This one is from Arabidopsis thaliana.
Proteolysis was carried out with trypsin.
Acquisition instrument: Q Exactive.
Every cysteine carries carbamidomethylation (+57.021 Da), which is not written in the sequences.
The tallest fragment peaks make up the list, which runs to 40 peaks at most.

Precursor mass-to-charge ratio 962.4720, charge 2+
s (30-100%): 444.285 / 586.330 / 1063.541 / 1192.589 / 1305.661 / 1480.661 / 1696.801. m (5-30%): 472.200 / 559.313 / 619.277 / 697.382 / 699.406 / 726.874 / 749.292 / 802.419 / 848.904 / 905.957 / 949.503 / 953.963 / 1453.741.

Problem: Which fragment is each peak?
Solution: 444.285 (y4+), 559.313 (y5+ +D), 802.419 (y7+ +KD), 949.503 (y8+ +F), 1063.541 (y9+ +N), 1192.589 (y10+ +E), 1305.661 (y11+ +L), 726.874 (y12++ +F), 1696.801 (y14+ +ED), 848.904 (y14++), 472.200 (b4+), 619.277 (b5+ +F), 1480.661 (b12+), 953.963 (prec-NH3++)

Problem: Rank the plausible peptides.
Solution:
1) NIEDFLENFKDDPTVK | confident

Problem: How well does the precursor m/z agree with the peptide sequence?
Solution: theoretical_mz=962.4704; error=+1.7 ppm.

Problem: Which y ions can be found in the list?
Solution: y4, y5, y7, y8, y9, y10, y11, y12 and y14.

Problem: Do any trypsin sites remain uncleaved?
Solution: 1 missed, following K10.